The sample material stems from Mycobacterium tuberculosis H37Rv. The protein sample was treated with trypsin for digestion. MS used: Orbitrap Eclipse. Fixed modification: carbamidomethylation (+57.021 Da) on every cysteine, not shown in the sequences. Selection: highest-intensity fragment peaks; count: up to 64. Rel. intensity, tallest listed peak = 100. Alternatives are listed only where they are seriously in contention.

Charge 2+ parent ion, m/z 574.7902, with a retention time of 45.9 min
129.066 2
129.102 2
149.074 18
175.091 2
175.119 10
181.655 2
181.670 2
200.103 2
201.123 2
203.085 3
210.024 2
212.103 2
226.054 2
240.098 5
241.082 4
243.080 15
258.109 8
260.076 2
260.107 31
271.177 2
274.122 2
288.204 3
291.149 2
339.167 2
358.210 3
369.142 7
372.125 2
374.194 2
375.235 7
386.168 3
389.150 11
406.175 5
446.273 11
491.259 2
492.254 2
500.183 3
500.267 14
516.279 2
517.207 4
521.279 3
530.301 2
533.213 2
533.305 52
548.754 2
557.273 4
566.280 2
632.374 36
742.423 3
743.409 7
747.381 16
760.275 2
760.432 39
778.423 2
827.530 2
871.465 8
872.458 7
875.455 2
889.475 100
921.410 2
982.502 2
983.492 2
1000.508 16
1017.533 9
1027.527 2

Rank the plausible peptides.
MQEQVSASLR, very high

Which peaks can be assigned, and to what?
y1: 175.119
y2: 288.204
y3: 375.235
y4: 446.273
y5: 533.305
y6: 632.374
y7: 760.432
y8: 889.475
y9: 1017.533
b2: 260.107
b3: 389.150
b4: 517.207
y2-NH3: 271.177
y3-NH3: 358.210
y5-NH3: 516.279
y7-H2O: 742.423
y7-NH3: 743.409
y8-H2O: 871.465
y9-NH3: 1000.508
y9-H2O^2+: 500.267
b2-NH3: 243.080
b3-NH3: 372.125
b4-NH3: 500.183
precursor-NH3^2+: 566.280
internal SL: 201.123
internal QE-H2O: 240.098
internal QE: 258.109
internal QEQ: 386.168

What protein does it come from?
PspA protein (pspA, P9WHP5), residues 163 to 172.

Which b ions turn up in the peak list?
b2, b3 and b4.